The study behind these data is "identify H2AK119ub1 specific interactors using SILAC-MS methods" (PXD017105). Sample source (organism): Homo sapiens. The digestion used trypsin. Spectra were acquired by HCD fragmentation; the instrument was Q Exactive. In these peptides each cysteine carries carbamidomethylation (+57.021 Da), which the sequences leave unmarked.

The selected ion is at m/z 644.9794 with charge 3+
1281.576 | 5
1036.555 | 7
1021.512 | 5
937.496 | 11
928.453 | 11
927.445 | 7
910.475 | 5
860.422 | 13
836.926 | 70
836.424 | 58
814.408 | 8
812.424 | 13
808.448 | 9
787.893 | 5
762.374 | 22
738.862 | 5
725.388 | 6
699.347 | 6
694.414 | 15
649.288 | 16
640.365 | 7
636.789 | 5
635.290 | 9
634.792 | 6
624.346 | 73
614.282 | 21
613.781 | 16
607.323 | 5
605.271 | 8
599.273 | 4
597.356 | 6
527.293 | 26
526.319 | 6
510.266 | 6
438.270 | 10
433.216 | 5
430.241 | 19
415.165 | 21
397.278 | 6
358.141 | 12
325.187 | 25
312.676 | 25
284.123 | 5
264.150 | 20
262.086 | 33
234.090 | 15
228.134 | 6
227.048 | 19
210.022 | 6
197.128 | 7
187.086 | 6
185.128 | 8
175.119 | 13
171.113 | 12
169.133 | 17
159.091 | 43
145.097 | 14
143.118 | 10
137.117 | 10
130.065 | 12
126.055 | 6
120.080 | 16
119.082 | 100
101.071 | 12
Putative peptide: TCPVQLWVDSTPPPGTR with a sodium ion in place of a proton (+21.982 Da); the site is not settled
Confidence: very likely, 90%
Protein match: Cellular tumor antigen p53 (TP53, P04637) | Protein's organism: Homo sapiens | Neutral mass: 1931.916 Da
Assignments: 101.071: immonium Q | 159.091: immonium W | 175.119: y1 | 234.090: a2 | 262.086: b2 | 264.150: y5^2 | 312.676: y6^2 | 325.187: internal PVQ | 430.241: y4 | 438.270: internal PVQL | 510.266: y5-NH3 | 527.293: y5 | 607.323: y6-NH3 | 624.346: y6 | 699.347: b6 | 725.388: y7 | 787.893: y14^2 | 812.424: y8 | 836.424: y15^2 | 836.926: y15^2+i